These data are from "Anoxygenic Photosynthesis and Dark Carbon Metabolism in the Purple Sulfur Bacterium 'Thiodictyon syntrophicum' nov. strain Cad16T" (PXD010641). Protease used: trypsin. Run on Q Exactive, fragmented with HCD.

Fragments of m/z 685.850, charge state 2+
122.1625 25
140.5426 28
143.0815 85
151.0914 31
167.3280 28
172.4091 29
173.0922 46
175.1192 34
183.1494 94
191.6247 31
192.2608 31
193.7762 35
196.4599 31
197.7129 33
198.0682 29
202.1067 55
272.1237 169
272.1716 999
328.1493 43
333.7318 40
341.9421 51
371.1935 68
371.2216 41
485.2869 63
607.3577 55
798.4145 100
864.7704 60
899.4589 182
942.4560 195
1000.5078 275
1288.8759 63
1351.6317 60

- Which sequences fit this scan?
  - AAEVTTGGVTPDPR, probability 99%

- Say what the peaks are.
  272.17: y2 | 1000.51: y10 | 899.46: y9 | 272.12: b3 | 798.41: y8 | 143.08: b2 | 371.19: b4 | 175.12: y1

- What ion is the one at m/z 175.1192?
  The ion y1 gives the peak at m/z 175.1192; it corresponds to the last residue (R), charge 1+.

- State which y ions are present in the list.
  y1, y2, y8, y9 and y10.

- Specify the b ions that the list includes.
  b2, b3 and b4.